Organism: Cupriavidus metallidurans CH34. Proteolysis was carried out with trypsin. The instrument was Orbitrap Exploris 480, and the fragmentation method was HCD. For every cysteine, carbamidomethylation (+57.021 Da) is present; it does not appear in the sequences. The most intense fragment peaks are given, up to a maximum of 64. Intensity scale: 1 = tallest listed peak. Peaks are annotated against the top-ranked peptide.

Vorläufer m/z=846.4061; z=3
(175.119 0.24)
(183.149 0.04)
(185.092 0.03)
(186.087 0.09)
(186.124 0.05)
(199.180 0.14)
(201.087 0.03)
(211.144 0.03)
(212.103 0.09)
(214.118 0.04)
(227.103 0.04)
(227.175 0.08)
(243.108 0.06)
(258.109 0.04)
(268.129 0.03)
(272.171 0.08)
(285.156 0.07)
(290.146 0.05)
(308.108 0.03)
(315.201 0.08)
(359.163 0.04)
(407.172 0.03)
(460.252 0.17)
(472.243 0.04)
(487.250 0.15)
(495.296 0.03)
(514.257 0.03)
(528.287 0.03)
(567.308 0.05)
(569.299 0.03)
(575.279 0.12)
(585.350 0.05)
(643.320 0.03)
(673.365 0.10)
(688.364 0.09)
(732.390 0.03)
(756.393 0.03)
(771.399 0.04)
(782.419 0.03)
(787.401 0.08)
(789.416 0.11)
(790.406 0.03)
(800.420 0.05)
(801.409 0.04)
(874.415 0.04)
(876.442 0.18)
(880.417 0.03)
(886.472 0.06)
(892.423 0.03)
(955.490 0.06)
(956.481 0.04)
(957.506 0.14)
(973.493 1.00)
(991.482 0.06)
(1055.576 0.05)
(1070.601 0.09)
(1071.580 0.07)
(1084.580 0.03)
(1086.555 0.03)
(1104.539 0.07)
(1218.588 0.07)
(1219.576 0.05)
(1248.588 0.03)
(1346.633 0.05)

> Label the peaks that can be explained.
m/z 175.12: y1
m/z 290.15: y2
m/z 460.25: y4
m/z 575.28: y5
m/z 688.36: y6
m/z 789.42: y7
m/z 876.44: y8
m/z 973.49: y9
m/z 487.25: y9++
m/z 1104.54: y10
m/z 1218.59: y11
m/z 1346.63: y13
m/z 227.18: b2
m/z 732.39: b7
m/z 892.42: b8
m/z 991.48: b9
m/z 1248.59: b12
m/z 771.40: y7-H2O
m/z 955.49: y9-H2O
m/z 567.31: b6-H2O
m/z 874.42: b8-H2O
m/z 199.18: a2
m/z 185.09: PS internal
m/z 186.09: AN internal
m/z 201.09: AE internal
m/z 243.11: GAN internal
m/z 258.11: AEG internal
m/z 308.11: FC internal
m/z 407.17: VFC internal

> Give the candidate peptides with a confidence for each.
* LLSN(deam)GVFCVAEGANMPSTLDAVDR, probability 95%

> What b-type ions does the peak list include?
b2, b7, b8, b9 and b12.

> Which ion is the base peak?
m/z 973.493 represents y9, namely the last 9 residues (PSTLDAVDR), charge 1+.